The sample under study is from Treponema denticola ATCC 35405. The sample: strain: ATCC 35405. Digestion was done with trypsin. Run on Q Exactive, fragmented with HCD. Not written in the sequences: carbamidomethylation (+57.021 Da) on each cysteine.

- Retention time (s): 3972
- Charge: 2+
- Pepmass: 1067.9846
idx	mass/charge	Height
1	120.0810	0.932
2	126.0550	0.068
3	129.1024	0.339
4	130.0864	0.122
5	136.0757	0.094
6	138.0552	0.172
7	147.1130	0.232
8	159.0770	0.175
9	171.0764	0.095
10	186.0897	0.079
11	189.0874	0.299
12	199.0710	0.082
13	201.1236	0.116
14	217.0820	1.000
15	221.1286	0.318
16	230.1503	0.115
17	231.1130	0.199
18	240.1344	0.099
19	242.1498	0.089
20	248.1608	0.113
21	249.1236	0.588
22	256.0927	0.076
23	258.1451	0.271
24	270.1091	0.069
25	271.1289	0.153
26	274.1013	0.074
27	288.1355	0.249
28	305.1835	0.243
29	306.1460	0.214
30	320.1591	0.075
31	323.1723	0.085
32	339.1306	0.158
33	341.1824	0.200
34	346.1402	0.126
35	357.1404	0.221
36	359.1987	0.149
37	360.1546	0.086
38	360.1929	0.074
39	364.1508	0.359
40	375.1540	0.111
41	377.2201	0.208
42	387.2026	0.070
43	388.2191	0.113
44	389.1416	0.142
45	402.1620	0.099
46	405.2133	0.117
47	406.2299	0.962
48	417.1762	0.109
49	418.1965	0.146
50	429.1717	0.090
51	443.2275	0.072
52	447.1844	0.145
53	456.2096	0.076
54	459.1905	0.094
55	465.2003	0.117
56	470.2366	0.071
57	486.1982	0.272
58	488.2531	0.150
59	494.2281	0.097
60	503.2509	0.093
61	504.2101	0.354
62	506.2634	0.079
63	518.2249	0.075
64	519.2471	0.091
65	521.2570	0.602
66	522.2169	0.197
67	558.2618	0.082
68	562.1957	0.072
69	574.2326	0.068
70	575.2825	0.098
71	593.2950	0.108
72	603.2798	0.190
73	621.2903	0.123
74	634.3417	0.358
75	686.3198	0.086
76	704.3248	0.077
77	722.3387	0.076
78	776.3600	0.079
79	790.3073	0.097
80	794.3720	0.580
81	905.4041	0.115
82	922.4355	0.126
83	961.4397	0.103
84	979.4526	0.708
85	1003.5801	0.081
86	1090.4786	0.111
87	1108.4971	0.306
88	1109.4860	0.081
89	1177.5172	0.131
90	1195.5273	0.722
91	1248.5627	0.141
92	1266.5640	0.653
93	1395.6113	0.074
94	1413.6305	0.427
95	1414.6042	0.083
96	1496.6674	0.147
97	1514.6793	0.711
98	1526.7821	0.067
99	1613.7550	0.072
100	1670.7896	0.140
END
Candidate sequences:
- SEFTGVTFASEGQCLDTGTK [99%]
Modifications: only the fixed ones; Matched intensity: 78%; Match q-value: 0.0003; Source protein: FeS assembly protein SufB (sufB, Q73PX8); Location: 334-353; Taxon: Treponema denticola
Peak assignments: 120.08 is imm F, 129.10 is y1-H2O+, 130.09 is y1-NH3+, 147.11 is y1+, 159.08 is int TG, 189.09 is a2+, 199.07 is b2-H2O+, 201.12 is int VT, 217.08 is b2+, 221.13 is int FT-CO, 230.15 is y2-H2O+, 231.11 is int FT-H2O, 240.13 is int TGV-H2O, 248.16 is y2+, 249.12 is int FT, 256.09 is int SEG-H2O, 258.15 is int TGV, 274.10 is int SEG, 288.14 is int FTG-H2O, 305.18 is y3+, 306.15 is int FTG, 320.16 is int TFA, 346.14 is b3-H2O+, 364.15 is b3+, 375.15 is int DTGT, 388.22 is y4-H2O+, 402.16 is int SEGQ, 405.21 is int FTGV, 406.23 is y4+, 447.18 is b4-H2O+, 465.20 is b4+, 494.23 is a5+, 503.25 is y5-H2O+, 504.21 is b5-H2O+, 521.26 is y5+, 522.22 is b5+, 593.30 is a6+, 603.28 is b6-H2O+, 621.29 is b6+, 634.34 is y6+, 704.32 is b7-H2O+, 722.34 is b7+, 776.36 is y7-H2O+, 794.37 is y7+, 905.40 is y8-NH3+, 922.44 is y8+, 961.44 is y9-H2O+, 979.45 is y9+, 1090.48 is y10-H2O+, 1108.50 is y10+, 1177.52 is y11-H2O+, 1195.53 is y11+, 1248.56 is y12-H2O+, 1266.56 is y12+, 1395.61 is y13-H2O+, 1413.63 is y13+, 1496.67 is y14-H2O+, 1514.68 is y14+, 1613.76 is y15+